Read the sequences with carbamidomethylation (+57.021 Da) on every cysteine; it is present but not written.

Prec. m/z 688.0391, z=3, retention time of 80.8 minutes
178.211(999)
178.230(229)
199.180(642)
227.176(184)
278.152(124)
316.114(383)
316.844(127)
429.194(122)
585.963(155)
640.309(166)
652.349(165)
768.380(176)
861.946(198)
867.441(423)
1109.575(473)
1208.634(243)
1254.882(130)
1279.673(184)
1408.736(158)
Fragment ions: [(199.180, "a2"), (227.176, "b2"), (278.152, "y2"), (316.114, "int(DEA)"), (429.194, "int(LDEA)"), (640.309, "y5"), (768.380, "y6"), (867.441, "y7"), (1109.575, "y8"), (1208.634, "y9"), (1279.673, "y10")]
Match: LLDEAIQAVK[+114.0429]VQSFQMK
Match probability: 0.99
Modifications: a diglycine remnant of ubiquitin on K10 | Elemental formula: C91H152N24O28S | Precursor mass error: +1.3 ppm | Intensity explained: 59% | Bonds covered: 8 of 16 | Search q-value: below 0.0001 | Protein match: Vacuolar protein sorting-associated protein 35 (VPS35, Q96QK1) | Location: 15-31 | Residues whose order the peaks leave open: D3-Q7, S13-Q15, M16-K17

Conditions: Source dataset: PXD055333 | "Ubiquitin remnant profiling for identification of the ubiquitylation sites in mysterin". The sample material stems from Homo sapiens. Experimental condition: strain: HEK293T; material: cells; genotype: mysterin RING finger and ATPase mutant (H4014N/K2426A/K2775A) overexpression; extract: K-ε-GG ubiquitin remnant peptide enrichment. Protein digestion was performed with trypsin. Which instrument and fragmentation? Orbitrap Fusion Lumos and HCD.